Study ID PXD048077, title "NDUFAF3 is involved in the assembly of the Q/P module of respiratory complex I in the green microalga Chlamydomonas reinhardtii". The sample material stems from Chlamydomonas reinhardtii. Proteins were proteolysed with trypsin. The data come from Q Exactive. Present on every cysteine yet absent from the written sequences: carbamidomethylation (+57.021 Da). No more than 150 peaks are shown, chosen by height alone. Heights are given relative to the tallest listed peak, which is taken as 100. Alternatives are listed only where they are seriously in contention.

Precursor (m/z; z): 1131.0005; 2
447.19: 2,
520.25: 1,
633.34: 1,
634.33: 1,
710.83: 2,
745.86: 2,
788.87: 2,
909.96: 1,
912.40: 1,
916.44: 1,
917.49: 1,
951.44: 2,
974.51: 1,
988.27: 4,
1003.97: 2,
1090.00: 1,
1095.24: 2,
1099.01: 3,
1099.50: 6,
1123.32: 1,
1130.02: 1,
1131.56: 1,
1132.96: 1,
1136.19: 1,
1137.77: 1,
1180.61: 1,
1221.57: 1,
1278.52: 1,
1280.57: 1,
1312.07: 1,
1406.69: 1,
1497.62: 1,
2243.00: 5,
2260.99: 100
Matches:
1. (pyro)-QFTSSSSM(ox)KGSCGIGGGIGGGSSR: probable
PTMs: cyclisation to pyroglutamate on the N-terminus and oxidation on M8; Chemical formula: C89H145N29O36S2; Monoisotopic mass: 2259.9848 Da; Error: +0.7 ppm; Intensity explained: 10%; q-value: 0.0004; Measured neutral mass: 2259.986 Da; Order taken from the database: Q1-T3, S5-M8, K9-G10, S11-C12, I14-G17, G19-R24
Annotated peaks:
  447.19 b4
  520.25 y6
  633.34 y7
  917.49 y11
  951.44 y21(2+)
  974.51 y12
  1099.01 precursor-CH4SO(2+)
  1221.57 y14
  1406.69 y16
  1497.62 b15-NH3